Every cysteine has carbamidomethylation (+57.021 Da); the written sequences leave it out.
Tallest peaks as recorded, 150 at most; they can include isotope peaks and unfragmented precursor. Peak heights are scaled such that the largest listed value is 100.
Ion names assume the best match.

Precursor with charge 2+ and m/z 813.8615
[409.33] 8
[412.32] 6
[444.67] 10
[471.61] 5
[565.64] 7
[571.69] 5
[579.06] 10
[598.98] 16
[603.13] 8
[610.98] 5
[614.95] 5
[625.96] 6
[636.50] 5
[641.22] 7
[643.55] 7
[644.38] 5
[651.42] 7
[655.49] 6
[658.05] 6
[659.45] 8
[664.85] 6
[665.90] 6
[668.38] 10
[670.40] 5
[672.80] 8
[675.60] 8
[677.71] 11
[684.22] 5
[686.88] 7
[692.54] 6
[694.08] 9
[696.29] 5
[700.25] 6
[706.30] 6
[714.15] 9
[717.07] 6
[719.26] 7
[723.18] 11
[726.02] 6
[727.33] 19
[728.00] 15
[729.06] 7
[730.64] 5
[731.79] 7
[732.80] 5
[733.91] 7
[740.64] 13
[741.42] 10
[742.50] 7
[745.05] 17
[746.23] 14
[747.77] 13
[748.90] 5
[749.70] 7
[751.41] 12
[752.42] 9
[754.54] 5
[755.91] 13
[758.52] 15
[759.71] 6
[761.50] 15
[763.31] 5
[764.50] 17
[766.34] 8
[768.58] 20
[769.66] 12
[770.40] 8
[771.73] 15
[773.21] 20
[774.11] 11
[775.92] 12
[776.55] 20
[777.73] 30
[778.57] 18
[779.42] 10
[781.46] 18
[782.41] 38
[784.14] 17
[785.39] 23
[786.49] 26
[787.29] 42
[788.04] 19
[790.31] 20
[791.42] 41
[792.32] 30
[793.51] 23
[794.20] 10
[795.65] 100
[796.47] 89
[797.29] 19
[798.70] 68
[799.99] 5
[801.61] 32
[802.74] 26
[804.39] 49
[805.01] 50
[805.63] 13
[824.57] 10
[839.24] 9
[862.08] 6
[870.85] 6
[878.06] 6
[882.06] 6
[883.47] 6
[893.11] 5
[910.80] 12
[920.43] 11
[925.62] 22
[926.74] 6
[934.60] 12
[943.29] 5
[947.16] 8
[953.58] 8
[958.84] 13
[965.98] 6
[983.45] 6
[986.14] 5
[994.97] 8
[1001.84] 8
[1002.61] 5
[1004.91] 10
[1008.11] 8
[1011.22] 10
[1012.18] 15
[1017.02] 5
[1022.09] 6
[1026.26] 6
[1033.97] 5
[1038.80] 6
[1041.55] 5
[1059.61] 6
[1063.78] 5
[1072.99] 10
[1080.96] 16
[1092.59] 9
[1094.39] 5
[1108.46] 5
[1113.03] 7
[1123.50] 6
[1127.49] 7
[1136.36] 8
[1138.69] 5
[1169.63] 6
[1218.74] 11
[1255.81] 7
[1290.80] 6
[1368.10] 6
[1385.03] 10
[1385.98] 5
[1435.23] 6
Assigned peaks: 409.33 y3+ +FSR; 804.39 b7+; 1108.46 y10-H2O+; 805.01 prec-H2O++
Matches:
#1 IEEESSEEEGVFSR | 90%
Modified residues: none; Elemental formula: C67H103N17O30; Calculated mass: 1625.7057 Da; Error: +1.7 ppm; Share of listed intensity explained: 6%; Cleavages seen: 2 of 13; Taxon: Selaginella moellendorffii; Observed mass: 1625.708 Da; Stretches of unproven order: I1-E7, E8-V11, F12-R14

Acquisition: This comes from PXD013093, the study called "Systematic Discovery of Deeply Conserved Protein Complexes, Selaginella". Biological source: Selaginella moellendorffii. Sample details: run type: fraction series; material: green tissue; extract: native protein extract, size exclusion chromatography; fraction: SEC fraction 30. Digestion was done with trypsin. The instrument in this experiment was Orbitrap Fusion Lumos. Fragment m/z values are accurate only to about 0.5.